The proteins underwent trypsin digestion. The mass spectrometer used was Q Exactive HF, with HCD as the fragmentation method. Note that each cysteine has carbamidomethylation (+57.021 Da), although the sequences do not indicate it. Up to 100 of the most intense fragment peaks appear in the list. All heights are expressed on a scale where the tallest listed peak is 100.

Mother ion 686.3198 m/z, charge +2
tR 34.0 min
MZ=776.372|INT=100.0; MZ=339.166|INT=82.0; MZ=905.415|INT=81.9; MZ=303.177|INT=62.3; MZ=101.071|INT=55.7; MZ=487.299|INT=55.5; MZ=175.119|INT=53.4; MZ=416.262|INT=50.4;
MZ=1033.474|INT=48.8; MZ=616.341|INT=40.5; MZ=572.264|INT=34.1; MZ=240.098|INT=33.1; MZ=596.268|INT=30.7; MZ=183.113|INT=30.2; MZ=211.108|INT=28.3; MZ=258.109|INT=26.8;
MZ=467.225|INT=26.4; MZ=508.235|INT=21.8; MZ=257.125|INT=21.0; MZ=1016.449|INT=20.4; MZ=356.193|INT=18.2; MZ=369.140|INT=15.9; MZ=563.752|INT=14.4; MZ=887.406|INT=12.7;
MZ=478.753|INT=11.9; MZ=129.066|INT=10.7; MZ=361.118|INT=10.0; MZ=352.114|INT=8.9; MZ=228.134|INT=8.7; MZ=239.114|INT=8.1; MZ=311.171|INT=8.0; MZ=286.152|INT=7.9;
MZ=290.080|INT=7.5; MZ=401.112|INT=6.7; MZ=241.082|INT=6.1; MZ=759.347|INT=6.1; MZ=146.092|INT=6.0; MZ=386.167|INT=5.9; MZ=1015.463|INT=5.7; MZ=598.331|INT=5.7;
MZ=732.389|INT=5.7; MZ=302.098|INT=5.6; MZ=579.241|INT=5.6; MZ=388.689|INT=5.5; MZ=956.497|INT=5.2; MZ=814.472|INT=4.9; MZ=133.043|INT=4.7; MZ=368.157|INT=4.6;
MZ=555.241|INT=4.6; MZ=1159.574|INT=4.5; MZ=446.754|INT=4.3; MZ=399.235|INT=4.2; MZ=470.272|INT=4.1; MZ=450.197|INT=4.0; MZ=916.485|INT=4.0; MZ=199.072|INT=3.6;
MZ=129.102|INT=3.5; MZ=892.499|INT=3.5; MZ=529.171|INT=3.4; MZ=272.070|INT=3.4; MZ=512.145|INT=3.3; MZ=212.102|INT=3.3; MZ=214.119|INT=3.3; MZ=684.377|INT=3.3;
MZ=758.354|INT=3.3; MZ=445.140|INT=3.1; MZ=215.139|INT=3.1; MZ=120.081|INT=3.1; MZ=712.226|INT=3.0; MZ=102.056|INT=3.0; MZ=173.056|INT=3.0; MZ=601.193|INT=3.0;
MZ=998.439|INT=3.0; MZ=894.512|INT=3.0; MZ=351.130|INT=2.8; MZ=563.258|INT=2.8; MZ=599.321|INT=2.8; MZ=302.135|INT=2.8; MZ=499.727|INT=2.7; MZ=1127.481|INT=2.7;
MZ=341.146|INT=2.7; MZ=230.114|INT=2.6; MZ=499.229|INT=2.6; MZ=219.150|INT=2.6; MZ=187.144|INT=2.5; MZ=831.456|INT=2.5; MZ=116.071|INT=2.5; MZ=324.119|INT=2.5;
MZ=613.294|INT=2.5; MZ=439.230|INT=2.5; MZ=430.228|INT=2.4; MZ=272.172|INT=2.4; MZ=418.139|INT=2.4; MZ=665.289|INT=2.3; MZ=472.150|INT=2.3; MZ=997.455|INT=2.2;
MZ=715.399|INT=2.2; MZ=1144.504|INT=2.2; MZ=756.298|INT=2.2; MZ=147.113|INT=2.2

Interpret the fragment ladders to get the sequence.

The uncharged mass of the precursor at m/z 686.3198 (2+) is 1370.625 Da.

From the C-terminus, the y series, with water plus one proton (19.018) as its origin:
y1 175.119: +156.101 = R
y2 303.177: +128.058 = Q
y3 416.262: +113.085 = L/I
y4 487.299: +71.037 = A
y5 616.341: +129.042 = E
y6 776.372: +160.031 = C(+57.02)
y7 905.415: +129.043 = E
y8 1033.474: +128.059 = Q
What remains between the final y ion and the whole peptide (MH+)? 338.16 = residues left unassigned

b ions, from the N-terminus, starting at a proton (1.007):
b ion 211.108: +210.101 = residues left unassigned
b ion 339.166: +128.058 = Q
b ion 467.225: +128.059 = Q
b ion 596.268: +129.043 = E
b ion 756.298: +160.030 = C(+57.02)

Sequence with mass gaps: <210.101>QQECEALQR. Read L as L or I.

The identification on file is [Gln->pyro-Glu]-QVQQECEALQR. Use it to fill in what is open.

Gap 210.101 -> [Gln->pyro-Glu]-QV (210.100)
The whole peptide comes to 1370.625 Da, against 1370.625 measured.

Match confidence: 99%
Assigned peaks:
101.071: Imm-Q
102.056: Imm-E
133.043: Imm-C(cam)
175.119: y1
183.113: a2
211.108: b2
228.134: VQ internal
230.114: QE-CO internal
240.098: QE-H2O internal
257.125: QQ internal
258.109: QE internal
272.070: EC-H2O internal
286.152: y2-NH3
290.080: EC internal
303.177: y2
311.171: a3
339.166: b3
356.193: VQQ internal
361.118: CEA internal
368.157: QQE-H2O internal
386.167: QQE internal
388.689: y6^2+
399.235: y3-NH3
416.262: y3
418.139: QEC internal
439.230: a4
450.197: b4-NH3
467.225: b4
470.272: y4-NH3
487.299: y4
508.235: y8-H2O^2+
572.264: y9-H2O^2+
579.241: b5-NH3
596.268: b5
598.331: y5-H2O
599.321: y5-NH3
616.341: y5
756.298: b6
758.354: y6-H2O
759.347: y6-NH3
776.372: y6
887.406: y7-H2O
905.415: y7
1015.463: y8-H2O
1016.449: y8-NH3
1033.474: y8
1144.504: y9-NH3